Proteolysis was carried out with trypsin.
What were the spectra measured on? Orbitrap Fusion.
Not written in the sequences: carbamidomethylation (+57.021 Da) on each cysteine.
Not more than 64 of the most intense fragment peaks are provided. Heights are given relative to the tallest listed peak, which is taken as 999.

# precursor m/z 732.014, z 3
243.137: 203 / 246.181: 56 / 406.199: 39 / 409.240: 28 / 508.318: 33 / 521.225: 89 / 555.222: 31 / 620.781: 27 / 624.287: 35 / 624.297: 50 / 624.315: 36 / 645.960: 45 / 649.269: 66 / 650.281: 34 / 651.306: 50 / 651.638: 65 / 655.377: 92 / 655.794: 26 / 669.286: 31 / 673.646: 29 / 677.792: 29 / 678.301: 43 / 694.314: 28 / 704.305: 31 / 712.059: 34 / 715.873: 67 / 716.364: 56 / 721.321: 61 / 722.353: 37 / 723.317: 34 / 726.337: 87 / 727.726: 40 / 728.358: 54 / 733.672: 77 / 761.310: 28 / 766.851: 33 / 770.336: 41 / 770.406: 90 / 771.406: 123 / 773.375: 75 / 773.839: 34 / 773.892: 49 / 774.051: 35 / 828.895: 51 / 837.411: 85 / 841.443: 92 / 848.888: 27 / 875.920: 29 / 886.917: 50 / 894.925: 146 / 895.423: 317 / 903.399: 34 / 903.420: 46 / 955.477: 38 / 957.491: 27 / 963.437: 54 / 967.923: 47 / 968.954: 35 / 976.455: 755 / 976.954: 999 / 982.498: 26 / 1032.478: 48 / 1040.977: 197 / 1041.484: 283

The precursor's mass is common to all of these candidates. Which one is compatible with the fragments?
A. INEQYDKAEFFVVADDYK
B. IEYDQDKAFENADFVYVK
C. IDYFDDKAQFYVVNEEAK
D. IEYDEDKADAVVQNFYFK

Chosen: B (IEYDQDKAFENADFVYVK). In terms of matched b and y ions, the counts are 2 for A, 18 for B, 1 for C and 7 for D.

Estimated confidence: 99%
Labelled peaks: 243.14: b2; 246.18: y2; 406.20: b3; 409.24: y3; 508.32: y4; 521.23: b4; 651.31: y16³⁺; 651.64: y16³⁺+i; 655.38: y5; 704.31: b12-NH3²⁺; 715.87: y12²⁺; 726.34: parent-NH3³⁺; 770.34: b13²⁺; 770.41: y6; 773.38: y13²⁺; 828.90: y14-NH3²⁺; 837.41: y14²⁺; 841.44: y7; 894.93: y15²⁺; 955.48: y8; 963.44: b8; 976.46: y16²⁺; 976.95: y16²⁺+i; 1032.48: y17-NH3²⁺; 1040.98: y17²⁺; 1041.48: y17²⁺+i